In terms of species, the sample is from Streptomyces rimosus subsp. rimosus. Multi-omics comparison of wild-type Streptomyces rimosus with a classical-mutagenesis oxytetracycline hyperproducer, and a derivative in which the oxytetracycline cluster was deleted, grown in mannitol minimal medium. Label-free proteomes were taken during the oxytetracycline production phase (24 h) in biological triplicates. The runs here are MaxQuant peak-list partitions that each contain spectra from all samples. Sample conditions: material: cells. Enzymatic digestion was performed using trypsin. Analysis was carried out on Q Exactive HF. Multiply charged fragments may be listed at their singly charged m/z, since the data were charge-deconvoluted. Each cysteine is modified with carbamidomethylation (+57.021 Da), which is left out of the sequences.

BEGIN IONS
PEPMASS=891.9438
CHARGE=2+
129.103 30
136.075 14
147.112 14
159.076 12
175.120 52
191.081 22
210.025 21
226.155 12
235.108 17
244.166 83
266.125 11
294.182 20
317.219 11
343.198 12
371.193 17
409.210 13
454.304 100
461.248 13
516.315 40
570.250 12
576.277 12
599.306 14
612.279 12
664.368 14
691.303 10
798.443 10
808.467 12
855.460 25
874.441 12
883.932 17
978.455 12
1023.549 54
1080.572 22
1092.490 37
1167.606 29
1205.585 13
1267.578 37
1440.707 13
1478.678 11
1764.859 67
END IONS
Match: LAGTGTDSGPAGGTADPLPK
Assignment confidence: 0.90
Modifications: none; Calculated monoisotopic mass: 1781.8796 Da; Bonds covered: 9 of 19; Organism: Streptomyces rimosus; Order not shown by the fragments: L1-T4, G5-D7, P10-A11, G13-D16, P17-L18
What each peak is: 129.103: y1-H2O, 147.112: y1, 226.155: y2-H2O, 244.166: y2, 343.198: b4, 454.304: y4, 798.443: y8, 855.460: y9, 1023.549: y11, 1080.572: y12, 1167.606: y13, 1440.707: y16